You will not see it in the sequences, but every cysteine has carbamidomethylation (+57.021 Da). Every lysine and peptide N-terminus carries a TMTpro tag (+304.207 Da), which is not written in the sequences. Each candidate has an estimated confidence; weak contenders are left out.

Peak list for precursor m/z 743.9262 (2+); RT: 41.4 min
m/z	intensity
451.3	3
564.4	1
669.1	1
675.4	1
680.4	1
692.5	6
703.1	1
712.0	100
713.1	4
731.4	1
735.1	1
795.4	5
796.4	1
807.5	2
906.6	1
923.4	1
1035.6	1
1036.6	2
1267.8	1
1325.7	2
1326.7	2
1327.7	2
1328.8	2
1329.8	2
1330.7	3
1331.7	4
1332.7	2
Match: M(+15.99)EVDQLK - 90%
Error: +1.4 ppm; Explained intensity: 13%; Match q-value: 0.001; Organism: Homo sapiens; Neutral mass: 1485.838 Da
Labelled peaks:
451.3	3	y1
564.4	1	y2
669.1	1	?
675.4	1	?
680.4	1	?
692.5	6	y3
703.1	1	?
712.0	100	?
713.1	4	?
731.4	1	?
735.1	1	?
795.4	5	b4
796.4	1	b4 isotope
807.5	2	?
906.6	1	?
923.4	1	b5
1035.6	1	?
1036.6	2	b6
1267.8	1	?
1325.7	2	?
1326.7	2	?
1327.7	2	?
1328.8	2	?
1329.8	2	?
1330.7	3	?
1331.7	4	?
1332.7	2	?

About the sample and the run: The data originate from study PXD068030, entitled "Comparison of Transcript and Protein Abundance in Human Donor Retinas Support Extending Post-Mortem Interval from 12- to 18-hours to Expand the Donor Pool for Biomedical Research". The sample is from Homo sapiens. Conditions of this sample: material: retina (macular punch inferior to fovea); mixed in multiplex: post-mortem interval 12 h and 18 h, 7 donors; fraction: high pH fraction 21% acetonitrile. Cleaved with trypsin. Acquisition details: instrument Orbitrap Eclipse, fragmentation CID. Fragments were measured at unit resolution, so match them within 0.5 m/z.